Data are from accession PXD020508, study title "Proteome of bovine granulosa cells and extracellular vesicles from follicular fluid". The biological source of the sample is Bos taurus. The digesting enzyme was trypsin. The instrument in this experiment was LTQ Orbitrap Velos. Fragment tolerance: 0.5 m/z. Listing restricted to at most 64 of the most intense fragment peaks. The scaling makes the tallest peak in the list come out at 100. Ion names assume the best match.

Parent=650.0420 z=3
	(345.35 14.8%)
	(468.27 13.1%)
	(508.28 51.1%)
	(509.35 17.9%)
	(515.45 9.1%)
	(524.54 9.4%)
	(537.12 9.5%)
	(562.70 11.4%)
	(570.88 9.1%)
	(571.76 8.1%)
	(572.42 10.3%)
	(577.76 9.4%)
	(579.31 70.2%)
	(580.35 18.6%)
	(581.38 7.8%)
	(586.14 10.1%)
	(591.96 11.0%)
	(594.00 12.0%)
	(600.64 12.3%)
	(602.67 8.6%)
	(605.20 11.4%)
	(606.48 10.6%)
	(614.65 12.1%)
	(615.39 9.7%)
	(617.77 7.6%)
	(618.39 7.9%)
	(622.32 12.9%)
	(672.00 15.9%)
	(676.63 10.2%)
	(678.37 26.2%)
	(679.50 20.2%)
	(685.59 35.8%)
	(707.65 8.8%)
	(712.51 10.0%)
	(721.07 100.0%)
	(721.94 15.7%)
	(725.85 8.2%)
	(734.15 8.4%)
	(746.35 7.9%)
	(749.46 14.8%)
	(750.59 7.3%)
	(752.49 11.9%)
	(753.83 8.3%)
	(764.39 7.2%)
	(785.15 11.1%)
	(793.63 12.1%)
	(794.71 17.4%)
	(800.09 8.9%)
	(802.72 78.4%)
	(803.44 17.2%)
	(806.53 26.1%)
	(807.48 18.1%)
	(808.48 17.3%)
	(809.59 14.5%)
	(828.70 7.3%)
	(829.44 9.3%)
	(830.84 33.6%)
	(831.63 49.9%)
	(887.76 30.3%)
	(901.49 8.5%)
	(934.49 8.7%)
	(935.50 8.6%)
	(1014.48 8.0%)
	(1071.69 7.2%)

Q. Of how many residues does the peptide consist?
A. Peptide length = 20 residues.

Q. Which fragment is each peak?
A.
mz,ion
345.35,y3 +GIR
508.28,y4 +Y
579.31,y5 +A
678.37,y6 +V
749.46,y7 +A
806.53,y8 +G
934.49,y10 +GA
524.54,y11^2 +L
901.49,b9
1014.48,b10 +L
1071.69,b11 +G
600.64,b13^2 +AG
685.59,b15^2 +AV
721.07,b16^2 +A
802.72,b17^2 +Y
830.84,b18^2 +G
887.76,b19^2 +I
793.63,y16^2 or b17-H2O^2
509.35,y4 13C
580.35,y5 13C
750.59,y7 13C

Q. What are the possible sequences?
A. GM(ox)GTALKLLLGAGAVAYGIR
Reliability: 0.99